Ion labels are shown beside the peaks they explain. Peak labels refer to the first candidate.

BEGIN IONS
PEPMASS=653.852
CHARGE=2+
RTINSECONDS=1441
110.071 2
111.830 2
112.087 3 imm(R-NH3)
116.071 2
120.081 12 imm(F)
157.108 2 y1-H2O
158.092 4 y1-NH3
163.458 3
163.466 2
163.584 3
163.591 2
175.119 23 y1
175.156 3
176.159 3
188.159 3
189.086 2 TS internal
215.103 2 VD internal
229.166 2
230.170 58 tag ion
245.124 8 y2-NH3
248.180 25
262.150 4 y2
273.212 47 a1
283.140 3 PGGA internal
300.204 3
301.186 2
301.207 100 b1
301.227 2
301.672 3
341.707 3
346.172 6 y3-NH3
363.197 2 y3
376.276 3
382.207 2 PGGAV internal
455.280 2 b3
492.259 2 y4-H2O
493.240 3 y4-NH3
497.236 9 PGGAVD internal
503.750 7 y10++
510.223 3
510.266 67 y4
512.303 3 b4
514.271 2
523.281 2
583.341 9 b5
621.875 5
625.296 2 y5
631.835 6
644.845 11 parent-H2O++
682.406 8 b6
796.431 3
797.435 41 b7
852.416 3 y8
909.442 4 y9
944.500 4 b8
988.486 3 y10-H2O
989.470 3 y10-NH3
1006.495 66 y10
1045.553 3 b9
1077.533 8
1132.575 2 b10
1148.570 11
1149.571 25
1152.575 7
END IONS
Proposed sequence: [TMT6plex]-APGGAVDFTSR
Assignment confidence: 0.99
PTMs: a TMT 6/10/11-plex tag on the N-terminus; Calculated mass: 1305.6880 Da; Share of listed intensity explained: 79%; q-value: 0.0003; Protein match: Tripartite tricarboxylate transporter substrate binding protein (DQK91_02585, A0A6P1ZQS4); Precursor neutral mass: 1305.689 Da; Residues the ladder does not order: none

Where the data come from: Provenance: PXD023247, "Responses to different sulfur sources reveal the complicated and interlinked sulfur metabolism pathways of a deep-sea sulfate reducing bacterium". Organism: Oceanidesulfovibrio marinus. The protein sample was treated with trypsin for digestion. Mass spectrometer: Q Exactive Plus. Fragmentation method: HCD.